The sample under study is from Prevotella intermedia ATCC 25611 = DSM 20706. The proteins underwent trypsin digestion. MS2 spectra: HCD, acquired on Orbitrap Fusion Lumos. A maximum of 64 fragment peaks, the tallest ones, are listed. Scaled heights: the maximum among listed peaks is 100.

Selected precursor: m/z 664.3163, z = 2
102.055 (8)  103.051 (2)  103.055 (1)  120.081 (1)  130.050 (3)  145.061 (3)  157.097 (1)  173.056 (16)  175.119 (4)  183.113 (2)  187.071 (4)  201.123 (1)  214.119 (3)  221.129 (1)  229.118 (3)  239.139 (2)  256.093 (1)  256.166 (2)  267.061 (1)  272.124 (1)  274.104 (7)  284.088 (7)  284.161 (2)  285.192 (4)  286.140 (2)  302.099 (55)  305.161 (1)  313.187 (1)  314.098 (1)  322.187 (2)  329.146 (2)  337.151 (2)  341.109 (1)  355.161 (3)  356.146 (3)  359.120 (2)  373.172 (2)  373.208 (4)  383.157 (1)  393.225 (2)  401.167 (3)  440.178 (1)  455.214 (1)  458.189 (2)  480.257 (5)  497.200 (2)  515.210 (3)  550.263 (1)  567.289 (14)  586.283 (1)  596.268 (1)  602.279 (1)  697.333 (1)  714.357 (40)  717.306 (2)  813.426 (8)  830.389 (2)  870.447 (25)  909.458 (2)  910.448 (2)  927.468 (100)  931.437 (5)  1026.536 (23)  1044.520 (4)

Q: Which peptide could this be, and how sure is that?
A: DGEVGGVFSSAFR [secure, 99%]

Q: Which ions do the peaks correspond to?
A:
- imm E, 102.055
- imm F, 120.081
- a2, 145.061
- internal VG, 157.097
- b2, 173.056
- y1, 175.119
- internal GE, 187.071
- internal EV-CO, 201.123
- internal VGG, 214.119
- internal EV, 229.118
- a3, 274.104
- b3-H2O, 284.088
- internal GEV, 286.140
- b3, 302.099
- y2-NH3, 305.161
- internal VGGV, 313.187
- y2, 322.187
- a4, 373.172
- b4-H2O, 383.157
- y3, 393.225
- b4, 401.167
- b5-H2O, 440.178
- b5, 458.189
- y4, 480.257
- b6-H2O, 497.200
- b6, 515.210
- y5-NH3, 550.263
- y5, 567.289
- b7-H2O, 596.268
- y6-NH3, 697.333
- y6, 714.357
- y7, 813.426
- y8, 870.447
- y9-H2O, 909.458
- y9-NH3, 910.448
- y9, 927.468
- y10, 1026.536

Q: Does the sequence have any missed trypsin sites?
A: No, none.

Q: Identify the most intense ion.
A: The ion y9 accounts for m/z 927.468: the last 9 residues (GGVFSSAFR), charge 1+.